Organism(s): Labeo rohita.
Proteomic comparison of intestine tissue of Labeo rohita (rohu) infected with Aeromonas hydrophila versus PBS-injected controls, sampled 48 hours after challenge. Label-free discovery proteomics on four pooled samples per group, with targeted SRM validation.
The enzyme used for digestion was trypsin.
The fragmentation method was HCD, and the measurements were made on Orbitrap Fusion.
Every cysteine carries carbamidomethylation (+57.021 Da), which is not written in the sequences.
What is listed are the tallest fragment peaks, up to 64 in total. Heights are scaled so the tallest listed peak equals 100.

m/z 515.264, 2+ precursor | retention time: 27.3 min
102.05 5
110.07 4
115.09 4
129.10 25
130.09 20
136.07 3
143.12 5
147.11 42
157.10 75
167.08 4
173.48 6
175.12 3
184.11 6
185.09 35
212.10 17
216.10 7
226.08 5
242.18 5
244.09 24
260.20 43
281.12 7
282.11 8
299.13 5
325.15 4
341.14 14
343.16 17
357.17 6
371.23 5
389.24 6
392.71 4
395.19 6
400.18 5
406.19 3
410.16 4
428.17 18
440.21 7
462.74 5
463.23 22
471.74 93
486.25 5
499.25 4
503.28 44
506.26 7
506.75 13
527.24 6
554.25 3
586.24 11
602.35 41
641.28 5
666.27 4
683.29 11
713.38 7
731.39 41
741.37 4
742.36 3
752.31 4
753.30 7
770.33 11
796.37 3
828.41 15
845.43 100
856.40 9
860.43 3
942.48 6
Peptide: SPNEVNEIK
Assignment confidence: 99%
Modified residues: none; Chemical formula: C43H72N12O17; Calculated monoisotopic mass: 1028.5138 Da; Precursor neutral mass: 1028.513 Da
Labelled peaks: 102.05 = imm. E | 129.10 = y1-H2O | 130.09 = y1-NH3 | 147.11 = y1 | 157.10 = a2 | 167.08 = b2-H2O | 184.11 = internal PN-CO | 185.09 = b2 | 212.10 = internal PN | 216.10 = internal NE-CO | 226.08 = internal NE-H2O | 242.18 = y2-H2O | 244.09 = internal NE | 260.20 = y2 | 281.12 = b3-H2O | 282.11 = b3-NH3 | 299.13 = b3 | 325.15 = internal NEV-H2O | 341.14 = internal PNE | 343.16 = internal NEV | 357.17 = internal NEI | 371.23 = y3-H2O | 389.24 = y3 | 400.18 = a4 | 410.16 = b4-H2O | 428.17 = b4 | 440.21 = internal PNEV | 462.74 = y8-H2O++ | 463.23 = y8-NH3++ | 471.74 = y8++ | 486.25 = y4-NH3 | 499.25 = a5 | 503.28 = y4 | 506.26 = prec-H2O++ | 506.75 = prec-NH3++ | 527.24 = b5 | 554.25 = internal PNEVN | 602.35 = y5 | 641.28 = b6 | 683.29 = internal PNEVNE | 713.38 = y6-H2O | 731.39 = y6 | 752.31 = b7-H2O | 753.30 = b7-NH3 | 770.33 = b7 | 828.41 = y7-NH3 | 845.43 = y7 | 942.48 = y8